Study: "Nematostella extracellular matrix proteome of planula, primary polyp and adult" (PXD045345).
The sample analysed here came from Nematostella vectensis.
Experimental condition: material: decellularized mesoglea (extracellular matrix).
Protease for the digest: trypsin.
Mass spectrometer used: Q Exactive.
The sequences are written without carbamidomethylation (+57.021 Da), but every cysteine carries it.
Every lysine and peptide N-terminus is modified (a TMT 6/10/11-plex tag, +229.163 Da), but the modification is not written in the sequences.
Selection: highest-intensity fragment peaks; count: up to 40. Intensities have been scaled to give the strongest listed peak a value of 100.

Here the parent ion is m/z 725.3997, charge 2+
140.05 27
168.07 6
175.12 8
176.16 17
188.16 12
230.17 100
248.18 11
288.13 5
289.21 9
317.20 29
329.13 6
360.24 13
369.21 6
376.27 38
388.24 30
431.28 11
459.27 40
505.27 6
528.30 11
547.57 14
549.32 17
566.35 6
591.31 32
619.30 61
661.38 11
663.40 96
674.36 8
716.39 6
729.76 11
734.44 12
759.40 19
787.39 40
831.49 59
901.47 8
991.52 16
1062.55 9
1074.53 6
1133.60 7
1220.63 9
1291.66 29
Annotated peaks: 376.27 y1 | 566.35 y2 | 663.40 y3 | 734.44 y4 | 831.49 y5 | 991.52 y6 | 1062.55 y7 | 1133.60 y8 | 317.20 b1 | 388.24 b2 | 459.27 b3 | 619.30 b4 | 787.39 b6 | 1074.53 b8 | 549.32 y2-NH3 | 289.21 a1 | 360.24 a2 | 431.28 a3 | 591.31 a4 | 759.40 a6 | 716.39 precursor-H2O²⁺ | 288.13 internal PW[Trp->Kynurenin] | 329.13 internal ACP | 230.17 whole tag
Peptide: SAACPAPW[Trp->Kynurenin]K 90%
Chemical formula: C59[13C]8H106N14[15N]2O17S | Monoisotopic mass: 1448.7852 Da | Error: -0.2 ppm | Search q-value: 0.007 | Protein match: WAP domain-containing protein (NEMVEDRAFT_v1g113727, A7SCV5) | Residues: 276-284 | Organism: Nematostella vectensis | Order not shown by the fragments: none